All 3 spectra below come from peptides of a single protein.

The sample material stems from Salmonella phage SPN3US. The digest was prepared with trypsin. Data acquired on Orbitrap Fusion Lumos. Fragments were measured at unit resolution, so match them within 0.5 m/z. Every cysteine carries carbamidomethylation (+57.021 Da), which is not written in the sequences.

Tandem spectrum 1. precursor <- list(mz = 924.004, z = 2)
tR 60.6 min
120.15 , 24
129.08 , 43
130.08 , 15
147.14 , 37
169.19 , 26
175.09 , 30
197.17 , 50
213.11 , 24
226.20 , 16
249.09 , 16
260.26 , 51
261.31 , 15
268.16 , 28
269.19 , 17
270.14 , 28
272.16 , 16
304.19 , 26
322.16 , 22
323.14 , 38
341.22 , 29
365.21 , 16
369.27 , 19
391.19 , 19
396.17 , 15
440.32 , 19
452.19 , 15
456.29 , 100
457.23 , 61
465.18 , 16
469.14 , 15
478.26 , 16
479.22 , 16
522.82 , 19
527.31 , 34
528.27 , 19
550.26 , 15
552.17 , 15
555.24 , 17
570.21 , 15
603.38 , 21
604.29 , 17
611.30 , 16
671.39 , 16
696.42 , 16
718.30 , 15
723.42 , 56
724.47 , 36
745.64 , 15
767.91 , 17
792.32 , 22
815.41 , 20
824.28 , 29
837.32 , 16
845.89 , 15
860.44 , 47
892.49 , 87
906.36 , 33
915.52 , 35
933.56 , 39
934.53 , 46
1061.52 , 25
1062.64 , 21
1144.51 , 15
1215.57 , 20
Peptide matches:
- SSFM[Oxidation]TTDKPIPVAPVIK (confidence 99%)
Fragment matches: y2 at 260.26, y4 at 456.29, y5 at 527.31, y7 at 723.42, y9 at 933.56, b2 at 175.09, b3 at 322.16, b4 at 469.14, b5 at 570.21, b6 at 671.39, b11(2+) at 611.30, b13(2+) at 696.42, y1-H2O at 129.08, y3-H2O at 341.22, b3-H2O at 304.19, b5-H2O at 552.17, y1 or a2 at 147.14, imm(F) at 120.15

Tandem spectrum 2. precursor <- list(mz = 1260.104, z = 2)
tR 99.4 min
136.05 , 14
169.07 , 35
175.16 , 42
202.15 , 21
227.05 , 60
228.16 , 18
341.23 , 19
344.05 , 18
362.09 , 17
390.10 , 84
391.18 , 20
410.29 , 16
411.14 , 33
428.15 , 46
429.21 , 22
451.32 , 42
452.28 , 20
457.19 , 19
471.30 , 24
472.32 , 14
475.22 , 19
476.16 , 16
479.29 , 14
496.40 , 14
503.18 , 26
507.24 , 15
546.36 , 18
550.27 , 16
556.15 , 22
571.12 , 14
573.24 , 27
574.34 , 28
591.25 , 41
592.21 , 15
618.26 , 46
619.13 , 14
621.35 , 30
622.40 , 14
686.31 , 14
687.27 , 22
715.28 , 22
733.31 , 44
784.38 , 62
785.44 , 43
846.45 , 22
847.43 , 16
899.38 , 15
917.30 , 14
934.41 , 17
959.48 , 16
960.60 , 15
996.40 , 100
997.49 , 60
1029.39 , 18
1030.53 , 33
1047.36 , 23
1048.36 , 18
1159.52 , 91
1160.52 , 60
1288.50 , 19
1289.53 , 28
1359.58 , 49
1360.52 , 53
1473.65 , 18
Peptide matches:
- SNPEYIDDLIAEYPDYAVYIR (confidence 99%)
Fragment matches: y1 at 175.16, y3 at 451.32, y4 at 550.27, y5 at 621.35, y6 at 784.38, y7 at 899.38, y8 at 996.40, y9 at 1159.52, y10 at 1288.50, y11 at 1359.58, b2 at 202.15, b4 at 428.15, b5 at 591.25, b8 at 934.41, b9 at 1047.36, b12 at 1360.52, b4-NH3 at 411.14, b5-H2O at 573.24, b5-NH3 at 574.34, b6-H2O at 686.31, b6-NH3 at 687.27, b8-NH3 at 917.30, b9-H2O at 1029.39, imm(Y) at 136.05, b5 isotope at 592.21, y5 isotope at 622.40, y8 isotope at 997.49, b9 isotope at 1048.36

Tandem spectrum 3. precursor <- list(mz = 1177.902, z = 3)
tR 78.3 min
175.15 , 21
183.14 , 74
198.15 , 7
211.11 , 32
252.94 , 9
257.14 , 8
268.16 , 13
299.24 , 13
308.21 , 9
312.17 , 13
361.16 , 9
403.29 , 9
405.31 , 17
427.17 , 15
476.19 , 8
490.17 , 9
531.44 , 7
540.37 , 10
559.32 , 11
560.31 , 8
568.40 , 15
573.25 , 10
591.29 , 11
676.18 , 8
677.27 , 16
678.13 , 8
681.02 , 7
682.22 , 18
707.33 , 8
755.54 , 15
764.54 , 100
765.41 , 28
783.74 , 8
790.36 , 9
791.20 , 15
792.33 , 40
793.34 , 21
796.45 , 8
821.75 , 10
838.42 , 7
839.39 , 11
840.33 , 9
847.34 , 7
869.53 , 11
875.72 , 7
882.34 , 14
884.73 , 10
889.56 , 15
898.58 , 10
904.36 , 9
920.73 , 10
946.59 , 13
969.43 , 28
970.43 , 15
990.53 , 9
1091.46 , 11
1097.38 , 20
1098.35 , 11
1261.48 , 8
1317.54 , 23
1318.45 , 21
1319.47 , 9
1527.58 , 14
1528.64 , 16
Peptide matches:
- VAQQIHDPTTGSDDDLTPLPIGYQSSLNYTER (confidence 99%)
Fragment matches: y1 at 175.15, y5 at 682.22, y7 at 882.34, y8 at 969.43, y9 at 1097.38, y11 at 1317.54, y13 at 1527.58, y13(2+) at 764.54, y15(2+) at 869.53, b3 at 299.24, b4 at 427.17, b6 at 677.27, b7 at 792.33, b9 at 990.53, b13(2+) at 676.18, b16(2+) at 847.34, b18(2+) at 946.59, y8-H2O(2+) at 476.19, b16-H2O(2+) at 838.42, b10 or y19(2+) at 1091.46, b6 isotope at 678.13, b7 isotope at 793.34, y8 isotope at 970.43, y9 isotope at 1098.35, y11 isotope at 1318.45, y13 isotope at 1528.64

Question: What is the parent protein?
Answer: Putative virion structural protein 9 (SPN3US_0082, G5DEH5).

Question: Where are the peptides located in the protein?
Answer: SNPEYIDDLIAEYPDYAVYIR (94-114), VAQQIHDPTTGSDDDLTPLPIGYQSSLNYTER (271-302), SSFMTTDKPIPVAPVIK (643-659).

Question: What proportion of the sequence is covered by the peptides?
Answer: 10% of the sequence (70 out of 727 residues).